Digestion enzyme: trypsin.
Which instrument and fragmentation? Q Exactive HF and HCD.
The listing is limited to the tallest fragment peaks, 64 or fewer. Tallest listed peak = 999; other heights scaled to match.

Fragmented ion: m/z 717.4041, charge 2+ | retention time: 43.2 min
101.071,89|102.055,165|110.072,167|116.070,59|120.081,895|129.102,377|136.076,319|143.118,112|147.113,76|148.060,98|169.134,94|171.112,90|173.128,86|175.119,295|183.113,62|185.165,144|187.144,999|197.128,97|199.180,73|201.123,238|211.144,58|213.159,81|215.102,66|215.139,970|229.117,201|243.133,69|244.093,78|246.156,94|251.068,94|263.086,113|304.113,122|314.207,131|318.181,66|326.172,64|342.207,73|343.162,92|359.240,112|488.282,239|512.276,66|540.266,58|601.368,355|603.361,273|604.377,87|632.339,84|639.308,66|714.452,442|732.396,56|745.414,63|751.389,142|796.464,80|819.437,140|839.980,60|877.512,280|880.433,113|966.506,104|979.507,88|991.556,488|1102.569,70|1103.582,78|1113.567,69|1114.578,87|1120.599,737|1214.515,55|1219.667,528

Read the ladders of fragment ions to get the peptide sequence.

The 2+ precursor at m/z 717.4041 corresponds to a neutral mass of 1432.794 Da.

The y ions, taken from the C-terminus, build up from water plus a proton (19.018):
y1 175.119: +156.101 = R
y2 246.156: +71.037 = A
y3 359.240: +113.084 = L/I
y4 488.282: +129.042 = E
y5 601.368: +113.086 = L/I
y6 714.452: +113.084 = L/I
y7 877.512: +163.060 = Y
y8 991.556: +114.044 = N
y9 1120.599: +129.043 = E
y10 1219.667: +99.068 = V
The gap from the last y ion to the whole peptide (MH+) is 214.13, which corresponds to tentatively L/I + T, order unknown

b series | from N-terminus | start H+ (1.007):
b2 215.139: +214.132 = tentatively L/I + T, order unknown
b3 314.207: +99.068 = V

Combined: [gap 214.132]VENYLLELAR. These steps give only the mass of each gap. Mass does not tell L from I, so L stands for either.

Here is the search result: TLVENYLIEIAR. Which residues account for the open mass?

214.132: TL, 214.132 by calculation
Its calculated mass is 1432.793 Da, and the precursor gives 1432.794.

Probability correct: 99%
Interpreted peaks: a2 187.144 | b2 215.139 | y9 1120.599 | y10 1219.667 | y8 991.556 | y6 714.452 | y5 601.368 | imm. Y 136.076 | y1 175.119 | y7 877.512 | y4 488.282 | int. VE-CO 201.123 | int. VE 229.117 | imm. E 102.055 | int. LV-CO 185.165 | b3 314.207 | y3 359.240 | b2-H2O 197.128 | y2 246.156 | int. VEN 343.162 | int. LV 213.159 | y9-NH3 1103.582 | int. EN 244.093 | int. IE 243.133 | b5-NH3 540.266